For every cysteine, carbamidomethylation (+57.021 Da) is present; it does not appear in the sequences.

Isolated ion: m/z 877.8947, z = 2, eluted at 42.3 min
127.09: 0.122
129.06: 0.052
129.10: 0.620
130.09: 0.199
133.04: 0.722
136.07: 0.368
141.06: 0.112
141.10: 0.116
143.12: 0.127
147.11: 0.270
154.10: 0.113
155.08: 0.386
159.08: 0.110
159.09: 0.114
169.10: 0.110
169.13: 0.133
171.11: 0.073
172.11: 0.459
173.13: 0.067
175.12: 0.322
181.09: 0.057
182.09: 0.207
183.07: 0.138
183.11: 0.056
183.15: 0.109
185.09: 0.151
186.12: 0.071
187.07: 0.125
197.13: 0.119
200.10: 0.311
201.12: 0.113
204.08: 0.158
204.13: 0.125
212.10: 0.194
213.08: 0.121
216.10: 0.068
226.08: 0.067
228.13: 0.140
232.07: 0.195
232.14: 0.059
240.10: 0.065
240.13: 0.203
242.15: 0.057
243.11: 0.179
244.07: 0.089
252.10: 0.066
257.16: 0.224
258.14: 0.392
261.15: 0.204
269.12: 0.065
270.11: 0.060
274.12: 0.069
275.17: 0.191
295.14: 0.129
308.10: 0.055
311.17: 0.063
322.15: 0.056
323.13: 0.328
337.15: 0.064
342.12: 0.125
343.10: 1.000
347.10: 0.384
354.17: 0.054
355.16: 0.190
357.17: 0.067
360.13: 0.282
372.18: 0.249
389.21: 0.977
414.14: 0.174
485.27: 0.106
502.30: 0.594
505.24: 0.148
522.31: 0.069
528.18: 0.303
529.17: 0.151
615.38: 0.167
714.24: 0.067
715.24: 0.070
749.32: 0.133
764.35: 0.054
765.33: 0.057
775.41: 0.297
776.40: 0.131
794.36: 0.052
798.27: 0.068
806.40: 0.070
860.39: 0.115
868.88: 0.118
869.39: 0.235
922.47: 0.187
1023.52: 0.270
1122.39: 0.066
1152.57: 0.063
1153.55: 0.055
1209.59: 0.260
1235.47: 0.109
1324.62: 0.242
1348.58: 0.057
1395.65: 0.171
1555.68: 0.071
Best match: QACADGETFCIINQK (confidence 99%)
Mods: only the fixed ones
Formula: C72H115N21O26S2
Precursor error: -0.9 ppm
Bond coverage: 13 of 14
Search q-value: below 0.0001
Protein: Uncharacterized protein (PTTT1_LOCUS22563, A0A8J9X3V6)
Species: Phaeodactylum tricornutum
Measured neutral mass: 1753.775 Da
Order not shown by the fragments: Q1-A2
Explained peaks: 147.11: y1, 275.17: y2, 389.21: y3, 502.30: y4, 615.38: y5, 775.41: y6, 922.47: y7, 1023.52: y8, 1152.57: y9, 1209.59: y10, 1324.62: y11, 1395.65: y12, 1555.68: y13, 200.10: b2, 360.13: b3, 129.10: y1-H2O, 130.09: y1-NH3, 257.16: y2-H2O, 258.14: y2-NH3, 372.18: y3-NH3, 485.27: y4-NH3, 182.09: b2-H2O, 183.07: b2-NH3, 342.12: b3-H2O, 343.10: b3-NH3, 414.14: b4-NH3, 528.18: b5-H2O, 529.17: b5-NH3, 714.24: b7-H2O, 715.24: b7-NH3, 1122.39: b10-H2O, 1235.47: b11-H2O, 172.11: a2, 868.88: p-H2O 2+, 869.39: p-NH3 2+, 159.08: int(AD-CO), 187.07: int(AD), 204.08: int(AC-CO), 228.13: int(IN), 232.07: int(AC), 243.11: int(NQ), 274.12: int(CI), 308.10: int(FC), 347.10: int(CAD), 133.04: imm(C(cam))

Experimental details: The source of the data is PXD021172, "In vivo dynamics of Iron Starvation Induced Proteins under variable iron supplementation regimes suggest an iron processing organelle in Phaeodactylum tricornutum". Sample source (organism): Phaeodactylum tricornutum. The sample: material: cells. Protease: trypsin. The mass spectrometer used for acquisition was Q Exactive Plus.